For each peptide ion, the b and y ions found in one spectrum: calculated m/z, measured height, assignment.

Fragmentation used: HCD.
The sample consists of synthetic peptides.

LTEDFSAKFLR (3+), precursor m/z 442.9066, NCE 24
175.119 = 2 = y1
215.139 = 12 = b2
288.203 = 1 = y2
361.221 = 2 = y6 2+
434.756 = 10 = y7 2+
435.271 = 6 = y3
459.209 = 1 = b4
492.269 = 11 = y8 2+
556.790 = 73 = y9 2+
563.366 = 1 = y4
607.314 = 100 = y10 2+
634.404 = 2 = y5
721.436 = 2 = y6
868.504 = 1 = y7
983.531 = 1 = y8

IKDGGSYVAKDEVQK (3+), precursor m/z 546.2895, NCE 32
147.113 = 23 = y1
242.186 = 8 = b2
275.171 = 9 = y2
357.213 = 5 = b3
373.706 = 4 = y6 2+
374.240 = 6 = y3
409.224 = 6 = y7 2+
458.759 = 4 = y8 2+
503.282 = 7 = y4
583.806 = 2 = y10 2+
612.317 = 4 = y11 2+
618.309 = 15 = y5
632.314 = 3 = b12 2+
640.828 = 20 = y12 2+
681.849 = 3 = b13 2+
698.341 = 100 = y13 2+
721.352 = 7 = b7
746.404 = 13 = y6
762.389 = 33 = y14 2+
817.441 = 21 = y7
820.420 = 4 = b8
891.457 = 3 = b9
916.510 = 9 = y8
1079.573 = 3 = y9

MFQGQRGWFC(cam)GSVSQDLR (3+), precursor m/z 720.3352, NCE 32
175.119 = 74 = y1
279.116 = 17 = b2
288.203 = 100 = y2
407.175 = 8 = b3
531.289 = 8 = y4
618.321 = 65 = y5
717.389 = 23 = y6
748.356 = 12 = b6
804.421 = 21 = y7
848.405 = 9 = y14 2+
861.442 = 77 = y8
876.915 = 68 = y15 2+
940.945 = 72 = y16 2+
991.457 = 27 = b8
1014.479 = 28 = y17 2+
1021.473 = 31 = y9
1138.525 = 12 = b9
1168.542 = 9 = y10

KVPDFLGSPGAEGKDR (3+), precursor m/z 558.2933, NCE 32
175.119 = 14 = y1
228.171 = 18 = b2
238.135 = 3 = y4 2+
290.146 = 3 = y2
302.656 = 2 = y5 2+
338.175 = 4 = y6 2+
350.705 = 1 = b6 2+
366.685 = 2 = y7 2+
379.216 = 2 = b7 2+
415.212 = 66 = y8 2+
418.241 = 2 = y3
422.732 = 1 = b8 2+
440.250 = 3 = b4
458.728 = 8 = y9 2+
475.262 = 19 = y4
487.239 = 19 = y10 2+
499.769 = 1 = b10 2+
535.287 = 1 = b11 2+
543.781 = 12 = y11 2+
587.319 = 8 = b5
604.305 = 15 = y5
617.315 = 32 = y12 2+
674.828 = 14 = y13 2+
675.342 = 17 = y6
700.403 = 2 = b6
723.355 = 100 = y14 2+
732.363 = 23 = y7
757.424 = 6 = b7
772.889 = 6 = y15 2+
829.416 = 71 = y8
844.456 = 8 = b8
916.448 = 13 = y9
973.470 = 51 = y10
998.531 = 3 = b10
1069.568 = 2 = b11
1086.554 = 11 = y11
1233.622 = 5 = y12
1348.649 = 3 = y13

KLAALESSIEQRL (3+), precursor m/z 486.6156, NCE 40
132.102 = 9 = y1
242.186 = 3 = b2
288.203 = 6 = y2
313.223 = 6 = b3
313.697 = 1 = b6 2+
329.698 = 1 = y5 2+
357.213 = 2 = b7 2+
384.261 = 21 = b4
416.262 = 49 = y3
497.345 = 30 = b5
545.304 = 100 = y4
626.387 = 10 = b6
658.388 = 27 = y5
713.419 = 4 = b7
745.420 = 14 = y6
800.451 = 4 = b8
832.452 = 14 = y7
961.495 = 1 = y8

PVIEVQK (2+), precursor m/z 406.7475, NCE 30
147.113 = 15 = y1
197.128 = 48 = b2
275.171 = 13 = y2
308.687 = 1 = y5 2+
310.213 = 7 = b3
374.240 = 18 = y3
439.255 = 17 = b4
503.282 = 19 = y4
538.324 = 8 = b5
616.366 = 100 = y5
715.435 = 43 = y6

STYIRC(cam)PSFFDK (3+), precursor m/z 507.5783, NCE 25
147.113 = 4 = y1
189.087 = 14 = b2
262.140 = 2 = y2
352.150 = 1 = b3
370.684 = 2 = y6 2+
409.208 = 3 = y3
465.234 = 1 = b4
528.750 = 7 = y8 2+
556.277 = 3 = y4
585.292 = 25 = y9 2+
621.336 = 1 = b5
643.309 = 2 = y5
666.824 = 100 = y10 2+
717.348 = 9 = y11 2+
740.361 = 2 = y6
781.366 = 1 = b6
900.392 = 1 = y7

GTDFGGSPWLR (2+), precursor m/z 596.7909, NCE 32
159.076 = 8 = b2
175.119 = 11 = y1
274.103 = 18 = b3
288.203 = 4 = y2
421.172 = 1 = b4
460.243 = 1 = y8 2+
474.282 = 2 = y3
478.193 = 2 = b5
571.335 = 33 = y4
622.247 = 1 = b7
658.367 = 10 = y5
715.389 = 29 = y6
772.410 = 100 = y7
919.478 = 28 = y8
1034.505 = 17 = y9

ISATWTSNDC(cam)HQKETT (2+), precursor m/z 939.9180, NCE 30
201.123 = 33 = b2
373.208 = 30 = b4
478.251 = 31 = y4
743.368 = 24 = y6
753.818 = 18 = y12 2+
829.865 = 19 = b14 2+
903.399 = 29 = y7
1219.501 = 56 = y10
1320.548 = 100 = y11
1506.628 = 41 = y12

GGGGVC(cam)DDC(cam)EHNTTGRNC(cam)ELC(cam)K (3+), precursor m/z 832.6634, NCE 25
147.113 = 5 = y1
229.093 = 10 = b4
328.162 = 12 = b5
488.192 = 8 = b6
518.737 = 6 = y8 2+
603.219 = 5 = b7
745.335 = 7 = y12 2+
889.872 = 8 = y14 2+
947.385 = 18 = y15 2+
1004.899 = 17 = y16 2+
1038.881 = 9 = b19 2+
1084.914 = 100 = y17 2+
1095.423 = 8 = b20 2+
1134.448 = 8 = y18 2+
1175.439 = 5 = b21 2+